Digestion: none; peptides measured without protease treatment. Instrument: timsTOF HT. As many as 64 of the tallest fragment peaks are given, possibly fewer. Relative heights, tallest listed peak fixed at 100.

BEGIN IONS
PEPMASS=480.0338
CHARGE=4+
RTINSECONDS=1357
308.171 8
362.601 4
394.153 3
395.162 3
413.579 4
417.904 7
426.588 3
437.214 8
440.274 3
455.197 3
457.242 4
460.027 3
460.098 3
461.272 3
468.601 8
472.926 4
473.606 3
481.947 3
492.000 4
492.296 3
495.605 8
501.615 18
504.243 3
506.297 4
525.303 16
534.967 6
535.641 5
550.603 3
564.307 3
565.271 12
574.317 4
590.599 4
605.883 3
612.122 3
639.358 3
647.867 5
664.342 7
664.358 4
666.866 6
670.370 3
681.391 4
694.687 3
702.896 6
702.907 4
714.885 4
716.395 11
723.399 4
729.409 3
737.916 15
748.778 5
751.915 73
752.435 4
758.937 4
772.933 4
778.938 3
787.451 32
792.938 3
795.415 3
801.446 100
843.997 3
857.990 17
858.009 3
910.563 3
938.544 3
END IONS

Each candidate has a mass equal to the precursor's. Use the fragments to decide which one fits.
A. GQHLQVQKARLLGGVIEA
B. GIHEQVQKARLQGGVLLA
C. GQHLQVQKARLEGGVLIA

(B)
Matched b and y ions per candidate: 0 for A, 10 for B and 5 for C.

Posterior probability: 99%
What each peak is: 308.171 b3, 437.214 b4, 565.271 b5, 664.342 b6, 574.317 b10++, 723.399 b13++, 751.915 b14++, 501.615 b14+++, 801.446 b15++, 857.990 b16++, 714.885 b13-NH3++, 792.938 b15-NH3++